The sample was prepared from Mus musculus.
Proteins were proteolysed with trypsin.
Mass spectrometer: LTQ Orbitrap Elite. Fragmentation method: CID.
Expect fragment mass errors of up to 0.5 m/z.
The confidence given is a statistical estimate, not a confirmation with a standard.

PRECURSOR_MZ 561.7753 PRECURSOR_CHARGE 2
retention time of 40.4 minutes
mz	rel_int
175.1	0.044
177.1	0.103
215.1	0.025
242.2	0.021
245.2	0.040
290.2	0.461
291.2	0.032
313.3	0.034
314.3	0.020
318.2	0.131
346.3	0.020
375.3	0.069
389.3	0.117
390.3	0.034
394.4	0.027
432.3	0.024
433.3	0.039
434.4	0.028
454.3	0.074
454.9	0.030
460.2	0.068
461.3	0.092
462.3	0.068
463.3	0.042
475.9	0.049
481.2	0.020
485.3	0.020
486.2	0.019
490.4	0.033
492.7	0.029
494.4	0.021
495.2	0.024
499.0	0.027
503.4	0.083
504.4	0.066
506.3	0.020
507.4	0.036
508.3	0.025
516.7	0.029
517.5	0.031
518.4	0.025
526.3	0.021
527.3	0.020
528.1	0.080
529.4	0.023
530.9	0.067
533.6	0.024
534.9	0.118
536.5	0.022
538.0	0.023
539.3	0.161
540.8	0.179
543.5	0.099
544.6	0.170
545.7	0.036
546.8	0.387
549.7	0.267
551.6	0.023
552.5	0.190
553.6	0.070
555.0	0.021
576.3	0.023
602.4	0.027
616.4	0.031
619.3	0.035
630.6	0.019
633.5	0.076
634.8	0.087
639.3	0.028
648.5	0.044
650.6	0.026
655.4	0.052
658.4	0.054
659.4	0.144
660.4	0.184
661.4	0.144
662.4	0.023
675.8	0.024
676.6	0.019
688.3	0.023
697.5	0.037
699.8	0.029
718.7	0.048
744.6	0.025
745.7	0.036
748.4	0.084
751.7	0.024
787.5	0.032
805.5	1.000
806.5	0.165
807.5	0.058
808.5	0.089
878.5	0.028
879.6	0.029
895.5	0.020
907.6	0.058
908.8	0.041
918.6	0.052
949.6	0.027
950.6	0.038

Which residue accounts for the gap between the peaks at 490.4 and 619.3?
Gap of 128.9 observed, consistent with residue mass 129.0 for glutamate (E).

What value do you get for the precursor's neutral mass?
Subtract 1.00728 from the m/z and multiply the result by 2: 1121.536 Da.

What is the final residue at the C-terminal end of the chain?
R (arginine).

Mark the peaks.
175.1 = y1, 633.5 = y5, 805.5 = y7, 918.6 = y8, 318.2 = b2, 490.4 = b4, 619.3 = b5, 177.1 = a1, 290.2 = a2, 748.4 = y6 or b6, 806.5 = y7 iso1

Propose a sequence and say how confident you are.
[Carbamidomethyl]-FLGDEETVR
Confidence: good

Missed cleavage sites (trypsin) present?
No site was missed.